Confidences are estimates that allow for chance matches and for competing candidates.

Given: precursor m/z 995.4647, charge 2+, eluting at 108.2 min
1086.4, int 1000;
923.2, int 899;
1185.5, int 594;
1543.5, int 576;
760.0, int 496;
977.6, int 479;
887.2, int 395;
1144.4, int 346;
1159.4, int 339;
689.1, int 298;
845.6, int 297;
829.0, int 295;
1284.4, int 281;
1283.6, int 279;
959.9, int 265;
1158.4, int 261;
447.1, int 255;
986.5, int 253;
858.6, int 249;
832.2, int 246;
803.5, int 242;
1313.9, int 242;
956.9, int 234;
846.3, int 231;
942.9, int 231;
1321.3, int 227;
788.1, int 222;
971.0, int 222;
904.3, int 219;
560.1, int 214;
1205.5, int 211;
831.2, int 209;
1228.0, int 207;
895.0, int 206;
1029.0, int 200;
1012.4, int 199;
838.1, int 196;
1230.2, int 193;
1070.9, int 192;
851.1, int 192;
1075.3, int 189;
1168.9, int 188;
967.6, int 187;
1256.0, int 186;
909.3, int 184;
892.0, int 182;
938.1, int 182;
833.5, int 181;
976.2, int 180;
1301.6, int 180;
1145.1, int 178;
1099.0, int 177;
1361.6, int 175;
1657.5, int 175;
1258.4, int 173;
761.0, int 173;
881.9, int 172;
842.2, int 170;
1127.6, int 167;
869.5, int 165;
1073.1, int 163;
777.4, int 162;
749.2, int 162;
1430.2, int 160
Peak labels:
m/z 447.1: y3 or b4
m/z 560.1: y4
m/z 689.1: y5
m/z 760.0: y6
m/z 761.0: y6 isotope
m/z 788.1: b7-NH3
m/z 829.0: y13^2+
m/z 887.2: b8-NH3
m/z 904.3: b8
m/z 923.2: y7
m/z 959.9: y15^2+
m/z 986.5: parent-H2O^2+
m/z 1086.4: y8
m/z 1185.5: y9
m/z 1230.2: b10
m/z 1284.4: b11-NH3
m/z 1543.5: y12 or b13
m/z 1657.5: b14
Possible sequences:
#1 AFDIDNEVYYAEINWK: 0.99
PTMs: none | Chemical formula: C93H128N20O29 | Calculated monoisotopic mass: 1988.9156 Da | Precursor error: -0.4 ppm | Explained intensity: 41% | Bonds covered: 9 of 15 | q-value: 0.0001

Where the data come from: Proteolytic enzyme: trypsin. Peptides were fragmented with CID and the spectra were recorded on Orbitrap Fusion Lumos. The fragment scans are low resolution (about ±0.5 m/z).